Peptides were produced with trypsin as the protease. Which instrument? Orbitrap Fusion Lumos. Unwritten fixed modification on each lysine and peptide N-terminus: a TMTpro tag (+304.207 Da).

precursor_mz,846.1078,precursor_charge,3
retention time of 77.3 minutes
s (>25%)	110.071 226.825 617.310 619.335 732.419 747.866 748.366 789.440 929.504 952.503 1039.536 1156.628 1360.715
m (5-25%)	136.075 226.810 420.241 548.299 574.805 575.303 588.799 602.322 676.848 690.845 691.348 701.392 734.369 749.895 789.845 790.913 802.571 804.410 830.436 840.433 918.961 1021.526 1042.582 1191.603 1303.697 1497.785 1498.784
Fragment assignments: [(602.322, "y5"), (701.392, "y6 +V"), (830.436, "y7 +E"), (929.504, "y8 +V"), (1042.582, "y9 +I"), (1156.628, "y10 +N"), (1303.697, "y11 +F"), (1360.715, "y12 +G"), (1497.785, "y13 +H"), (420.241, "b1 +D"), (548.299, "b3 +GA"), (619.335, "b4 +A"), (732.419, "b5 +L"), (789.440, "b6 +G"), (952.503, "b7 +Y"), (1039.536, "b8 +S"), (588.799, "b9 2+ +H"), (617.310, "b10 2+ +G"), (690.845, "b11 2+ +F"), (747.866, "b12 2+ +N"), (804.410, "b13 2+ +I"), (1021.526, "b8-H2O"), (840.433, "precursor-NH3 3+"), (110.071, "imm(H)"), (136.075, "imm(Y)"), (691.348, "b11 2+ isotope"), (748.366, "b12 2+ isotope"), (1498.784, "y13 isotope")]
Interpretation: DGAALGYSHGFNIVEVGEQIR (0.99)
Elemental formula: C106[13C]7H175N29[15N]2O35
Mass error: -1.1 ppm
Bonds covered: 15 of 20
Measured neutral mass: 2535.302 Da
Order not shown by the fragments: G2-A3, G17-R21